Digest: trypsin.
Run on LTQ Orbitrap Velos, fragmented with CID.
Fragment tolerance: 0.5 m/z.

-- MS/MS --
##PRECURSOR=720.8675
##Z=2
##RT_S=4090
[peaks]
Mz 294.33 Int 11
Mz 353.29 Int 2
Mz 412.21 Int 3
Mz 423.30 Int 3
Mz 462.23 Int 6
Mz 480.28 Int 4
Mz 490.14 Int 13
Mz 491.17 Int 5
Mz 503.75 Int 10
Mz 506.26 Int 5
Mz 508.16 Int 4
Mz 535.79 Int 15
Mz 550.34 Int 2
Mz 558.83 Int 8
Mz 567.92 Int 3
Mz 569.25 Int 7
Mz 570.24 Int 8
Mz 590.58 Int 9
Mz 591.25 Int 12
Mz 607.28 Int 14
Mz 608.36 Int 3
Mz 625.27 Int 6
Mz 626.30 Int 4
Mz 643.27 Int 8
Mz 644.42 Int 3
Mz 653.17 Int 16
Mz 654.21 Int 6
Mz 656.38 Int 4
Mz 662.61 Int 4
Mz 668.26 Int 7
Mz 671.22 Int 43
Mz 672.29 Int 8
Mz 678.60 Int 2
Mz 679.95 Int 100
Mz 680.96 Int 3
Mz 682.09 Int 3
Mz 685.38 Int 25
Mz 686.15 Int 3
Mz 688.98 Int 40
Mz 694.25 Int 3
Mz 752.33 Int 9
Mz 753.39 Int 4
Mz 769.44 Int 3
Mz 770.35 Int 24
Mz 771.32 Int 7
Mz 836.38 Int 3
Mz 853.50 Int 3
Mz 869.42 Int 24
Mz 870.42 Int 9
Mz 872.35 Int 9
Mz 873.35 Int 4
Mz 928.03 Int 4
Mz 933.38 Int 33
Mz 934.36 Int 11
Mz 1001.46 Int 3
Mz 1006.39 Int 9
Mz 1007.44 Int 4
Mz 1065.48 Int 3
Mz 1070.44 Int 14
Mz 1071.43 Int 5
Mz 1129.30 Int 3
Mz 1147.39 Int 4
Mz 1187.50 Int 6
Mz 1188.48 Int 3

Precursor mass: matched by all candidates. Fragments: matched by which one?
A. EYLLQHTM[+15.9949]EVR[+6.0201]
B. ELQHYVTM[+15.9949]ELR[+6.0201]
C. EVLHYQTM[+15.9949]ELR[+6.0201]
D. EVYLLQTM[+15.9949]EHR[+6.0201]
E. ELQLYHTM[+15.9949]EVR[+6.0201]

Choice B (ELQHYVTM[+15.9949]ELR[+6.0201]).

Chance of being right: 99%
Peak annotations:
y(2): 294.33
y(3): 423.30
a(4): 480.28
b(4)-H2O: 490.14
b(4): 508.16
y(8)++: 535.79
y(4): 570.24
a(5): 643.27
b(5)-H2O or y(5)-H2O: 653.17
y(10)++: 656.38
y(5) or b(5): 671.22
b(6)-H2O or y(6)-H2O: 752.33
y(6) or b(6): 770.35
y(7): 933.38
y(7) isotope: 934.36
b(8)-NH3: 1001.46
y(8): 1070.44
y(8) isotope: 1071.43
b(9): 1147.39